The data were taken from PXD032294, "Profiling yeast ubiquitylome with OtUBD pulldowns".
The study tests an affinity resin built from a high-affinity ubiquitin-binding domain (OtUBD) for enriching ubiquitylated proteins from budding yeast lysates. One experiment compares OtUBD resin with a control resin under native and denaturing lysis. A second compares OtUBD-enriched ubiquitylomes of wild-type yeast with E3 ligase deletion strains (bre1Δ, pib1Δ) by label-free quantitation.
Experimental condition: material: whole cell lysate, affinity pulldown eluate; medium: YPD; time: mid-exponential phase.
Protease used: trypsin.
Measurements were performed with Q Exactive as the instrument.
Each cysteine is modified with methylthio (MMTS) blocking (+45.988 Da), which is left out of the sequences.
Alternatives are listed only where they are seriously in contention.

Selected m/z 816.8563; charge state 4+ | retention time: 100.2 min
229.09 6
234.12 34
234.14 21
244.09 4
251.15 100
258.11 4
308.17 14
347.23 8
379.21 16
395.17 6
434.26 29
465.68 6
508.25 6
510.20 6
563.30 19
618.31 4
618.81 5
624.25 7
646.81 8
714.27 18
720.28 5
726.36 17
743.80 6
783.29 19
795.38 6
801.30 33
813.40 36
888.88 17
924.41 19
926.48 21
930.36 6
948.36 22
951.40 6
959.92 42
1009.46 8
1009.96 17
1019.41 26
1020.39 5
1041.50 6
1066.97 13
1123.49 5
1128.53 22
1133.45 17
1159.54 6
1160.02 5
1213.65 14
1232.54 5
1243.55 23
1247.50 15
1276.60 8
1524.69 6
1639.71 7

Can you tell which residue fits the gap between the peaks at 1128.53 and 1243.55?
The peaks are 115.02 apart, matching aspartate (D) with residue mass 115.03.

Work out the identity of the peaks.
y2 at 234.14, y3 at 347.23, y4 at 434.26, y5 at 563.30, y6 at 726.36, y7 at 813.40, y8 at 926.48, y9 at 1041.50, y10 at 1128.53, y11 at 1243.55, y14 at 1524.69, y15 at 1639.71, y16++ at 888.88, y17++ at 924.41, y18++ at 959.92, y19++ at 1009.46, y21++ at 1123.49, y23++ at 1232.54, b2 at 251.15, b3 at 308.17, b4 at 379.21, b5 at 508.25, b7 at 714.27, b8 at 801.30, b9 at 948.36, b10 at 1019.41, b10++ at 510.20, b11 at 1133.45, b12 at 1247.50, b12++ at 624.25, y7-H2O at 795.38, y18-NH3++ at 951.40, b8-H2O at 783.29, b9-H2O at 930.36, b9-H2O++ at 465.68, int NN at 229.09, int GAE at 258.11, int HGAE at 395.17, y19++ 13C at 1009.96

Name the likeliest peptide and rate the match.
LHGAEGCSFANNVAAHDSGHDSDLSYESLSK
Confidence in the match: 0.99

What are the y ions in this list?
y2, y3, y4, y5, y6, y7, y8, y9, y10, y11, y14, y15, y16, y17, y18, y19, y21 and y23.

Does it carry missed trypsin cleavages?
None present.

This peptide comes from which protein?
Alpha-1,2-mannosyltransferase MNN5 (MNN5, P46982), residues 78 to 108.